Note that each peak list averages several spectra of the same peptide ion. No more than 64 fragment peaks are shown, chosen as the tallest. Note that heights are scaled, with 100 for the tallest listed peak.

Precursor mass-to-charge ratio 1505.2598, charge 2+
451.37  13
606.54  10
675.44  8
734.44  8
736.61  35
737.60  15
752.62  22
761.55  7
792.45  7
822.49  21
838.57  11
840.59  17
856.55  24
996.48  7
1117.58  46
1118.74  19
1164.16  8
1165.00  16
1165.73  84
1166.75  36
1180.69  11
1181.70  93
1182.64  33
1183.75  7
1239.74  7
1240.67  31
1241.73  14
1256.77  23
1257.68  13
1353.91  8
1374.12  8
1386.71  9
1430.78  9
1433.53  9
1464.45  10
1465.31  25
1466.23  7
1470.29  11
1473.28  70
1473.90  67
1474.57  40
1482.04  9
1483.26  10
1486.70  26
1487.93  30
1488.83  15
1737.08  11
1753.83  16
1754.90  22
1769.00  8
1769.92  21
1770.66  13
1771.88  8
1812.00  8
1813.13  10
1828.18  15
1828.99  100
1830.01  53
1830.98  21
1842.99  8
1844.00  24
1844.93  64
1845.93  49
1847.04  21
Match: [iTRAQ8plex]-GLMSFPLDGNNSTDFIEDW[Oxidation]VK[iTRAQ8plex]
Posterior probability: 80%
Other contenders: [iTRAQ8plex]-GLM[Oxidation]SFPLDGNNSTDFIEDWVK[iTRAQ8plex], 5%
The site of the modification is ambiguous.
Fragment matches, taking the likeliest candidate: y1 451.37 | b3 606.54 | b4-18 675.44 | y3-18 734.44 | y3 752.62 | b5-18 822.49 | b5 840.59 | y5 996.48 | b8 1165.73 | b8 isotope 1166.75 | y7-17 1239.74 | y7 1256.77 | y7 isotope 1257.68 | y8-18 1353.91 | b14 1753.83 | b14 isotope 1754.90 | y12-18 1769.92 | y13 1844.93 | y13 isotope 1845.93

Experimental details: The sample was taken from Arabidopsis thaliana. Fragmentation: CID. MS2 resolution: low (0.5 m/z tolerance).